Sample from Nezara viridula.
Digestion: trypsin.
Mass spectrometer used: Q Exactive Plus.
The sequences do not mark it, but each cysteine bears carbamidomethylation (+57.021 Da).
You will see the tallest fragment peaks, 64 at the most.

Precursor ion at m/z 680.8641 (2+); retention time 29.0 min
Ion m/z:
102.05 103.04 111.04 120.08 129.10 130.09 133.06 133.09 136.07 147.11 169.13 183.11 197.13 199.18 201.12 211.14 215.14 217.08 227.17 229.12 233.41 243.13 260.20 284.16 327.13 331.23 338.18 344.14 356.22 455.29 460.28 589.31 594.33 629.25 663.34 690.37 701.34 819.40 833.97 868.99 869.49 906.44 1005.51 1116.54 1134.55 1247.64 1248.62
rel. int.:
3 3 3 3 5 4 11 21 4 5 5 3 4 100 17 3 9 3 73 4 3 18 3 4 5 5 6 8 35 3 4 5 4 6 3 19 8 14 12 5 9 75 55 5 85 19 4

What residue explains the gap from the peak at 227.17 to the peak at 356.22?
The residue matching the gap of 129.05 is glutamate (E), residue mass 129.04.

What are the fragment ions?
147.11 = y1 +K; 260.20 = y2 +I; 331.23 = y3 +A; 460.28 = y4 +E; 589.31 = y5 +E; 690.37 = y6 +T; 819.40 = y7 +E; 906.44 = y8 +S; 1005.51 = y9 +V; 1134.55 = y10 +E; 1247.64 = y11 +L; 227.17 = b2 +IL; 356.22 = b3 +E; 455.29 = b4 +V; 129.10 = y1-H2O; 130.09 = y1-NH3; 1116.54 = y10-H2O; 199.18 = a2; 201.12 = internal EV-CO; 215.14 = internal LE-CO; 217.08 = internal SE; 229.12 = internal EV; 243.13 = internal LE; 102.05 = Imm-E

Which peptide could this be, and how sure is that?
ILEVSETEEAIK, probability 99%

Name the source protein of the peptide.
AP-3 complex subunit delta (NEZAVI_LOCUS6057, A0A9P0H5K7), residues 531 to 542.